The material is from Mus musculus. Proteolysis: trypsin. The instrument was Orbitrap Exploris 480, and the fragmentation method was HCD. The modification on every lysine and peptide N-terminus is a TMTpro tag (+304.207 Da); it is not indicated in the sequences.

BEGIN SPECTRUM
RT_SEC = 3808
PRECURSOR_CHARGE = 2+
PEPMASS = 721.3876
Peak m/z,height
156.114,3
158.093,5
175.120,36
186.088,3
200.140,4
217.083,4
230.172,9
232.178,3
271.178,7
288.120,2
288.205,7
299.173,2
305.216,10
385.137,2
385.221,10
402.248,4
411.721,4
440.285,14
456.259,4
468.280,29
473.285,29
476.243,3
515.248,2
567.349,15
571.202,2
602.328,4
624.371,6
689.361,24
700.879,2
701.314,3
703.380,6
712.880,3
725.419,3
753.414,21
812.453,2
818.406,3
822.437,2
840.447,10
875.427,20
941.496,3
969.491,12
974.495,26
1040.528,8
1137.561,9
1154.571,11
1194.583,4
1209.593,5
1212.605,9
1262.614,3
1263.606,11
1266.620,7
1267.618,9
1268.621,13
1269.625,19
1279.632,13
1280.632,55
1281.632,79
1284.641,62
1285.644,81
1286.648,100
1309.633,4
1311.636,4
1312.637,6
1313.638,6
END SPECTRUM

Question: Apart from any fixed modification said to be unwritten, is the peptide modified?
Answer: No, there is none to report.

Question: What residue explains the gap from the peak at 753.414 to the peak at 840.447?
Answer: The separation is 87.033, consistent with serine (S) at residue mass 87.032.

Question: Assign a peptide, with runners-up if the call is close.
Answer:
* YVGESEANIR	99%

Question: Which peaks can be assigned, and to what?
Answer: 158.09 = y1-NH3, 175.12 = y1, 271.18 = y2-NH3, 288.12 = internal SEA, 288.21 = y2, 299.17 = internal ANI, 305.22 = tag ion, 385.22 = y3-NH3, 402.25 = y3, 440.29 = a1, 456.26 = y4-NH3, 468.28 = b1, 473.29 = y4, 567.35 = b2, 602.33 = y5, 624.37 = b3, 689.36 = y6, 712.88 = prec-NH3++, 725.42 = a4, 753.41 = b4, 812.45 = a5, 818.41 = y7, 822.44 = b5-H2O, 840.45 = b5, 875.43 = y8, 941.50 = a6, 969.49 = b6, 974.50 = y9, 1040.53 = b7, 1154.57 = b8

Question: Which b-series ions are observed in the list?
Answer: b1, b2, b3, b4, b5, b6, b7 and b8.

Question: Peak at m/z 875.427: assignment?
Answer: The annotation at m/z 875.427 is y8, which stands for the last 8 residues (GESEANIR), charge 1+.

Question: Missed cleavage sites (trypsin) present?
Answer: No missed cleavages.